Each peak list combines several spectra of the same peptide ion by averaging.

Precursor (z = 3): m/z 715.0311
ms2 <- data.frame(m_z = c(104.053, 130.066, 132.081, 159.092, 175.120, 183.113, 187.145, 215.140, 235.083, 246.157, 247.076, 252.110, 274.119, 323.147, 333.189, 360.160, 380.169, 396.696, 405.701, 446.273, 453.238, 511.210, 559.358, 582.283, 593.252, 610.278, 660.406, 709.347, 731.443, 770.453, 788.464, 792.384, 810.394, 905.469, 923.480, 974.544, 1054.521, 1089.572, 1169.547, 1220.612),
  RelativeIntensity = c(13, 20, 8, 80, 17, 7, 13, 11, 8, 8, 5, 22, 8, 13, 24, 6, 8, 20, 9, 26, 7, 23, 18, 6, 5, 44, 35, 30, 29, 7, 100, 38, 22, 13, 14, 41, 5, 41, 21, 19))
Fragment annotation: [(175.12, "y1+"), (246.16, "y2+"), (333.19, "y3+"), (446.27, "y4+"), (559.36, "y5+"), (660.41, "y6+"), (731.44, "y7+"), (788.46, "y8+"), (974.54, "y9+"), (1089.57, "y10+"), (1220.61, "y11+"), (252.11, "b2+"), (323.15, "b3+"), (380.17, "b4+"), (511.21, "b5+"), (610.28, "b6+"), (709.35, "b7+"), (810.39, "b8+"), (405.70, "b8++"), (923.48, "b9+"), (1054.52, "b10+"), (1169.55, "b11+"), (770.45, "y8-H2O+"), (235.08, "b2-NH3+"), (593.25, "b6-NH3+"), (792.38, "b8-H2O+"), (396.70, "b8-H2O++"), (905.47, "b9-H2O+"), (453.24, "b9-H2O++"), (582.28, "a6+"), (187.15, "internal TL-CO"), (215.14, "internal TL"), (247.08, "internal MD"), (360.16, "internal LMD"), (104.05, "imm(M)"), (159.09, "imm(W)")]
First choice: NHAGMVVTLMDWGATLLSAR (very high, 99%)
Molecular formula: C93H151N27O27S2
Intensity explained: 95%
Cleavages seen: 18 of 19
Order taken from the database: N1-H2

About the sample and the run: Sample source (organism): Escherichia coli. How were the ions fragmented? By HCD.